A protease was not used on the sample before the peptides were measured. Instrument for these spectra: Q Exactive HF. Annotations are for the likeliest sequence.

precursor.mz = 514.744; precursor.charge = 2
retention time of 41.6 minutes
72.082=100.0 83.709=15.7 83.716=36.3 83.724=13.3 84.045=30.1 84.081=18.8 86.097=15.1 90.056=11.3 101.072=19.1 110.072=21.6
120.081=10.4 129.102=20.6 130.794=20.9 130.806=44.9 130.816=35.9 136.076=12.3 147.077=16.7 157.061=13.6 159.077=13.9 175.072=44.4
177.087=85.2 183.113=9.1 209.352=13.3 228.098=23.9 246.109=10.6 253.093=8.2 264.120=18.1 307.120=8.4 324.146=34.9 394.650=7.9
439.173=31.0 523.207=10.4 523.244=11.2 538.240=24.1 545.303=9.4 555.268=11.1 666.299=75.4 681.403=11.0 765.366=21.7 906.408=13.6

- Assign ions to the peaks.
  72.082 immonium V | 84.045 immonium Q-NH3 | 90.056 y1 | 101.072 immonium Q | 110.072 immonium H | 147.077 internal SS-CO | 157.061 internal SS-H2O | 159.077 y2-H2O | 175.072 internal SS | 177.087 y2 | 246.109 y3-H2O | 253.093 internal HD | 264.120 y3 | 324.146 b2 | 439.173 b3 | 538.240 b4 | 666.299 b5 | 765.366 b6

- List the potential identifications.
  1. WHDVQVSSA, 99%

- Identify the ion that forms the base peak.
  m/z 72.082 is due to immonium V, that is, the immonium ion of valine.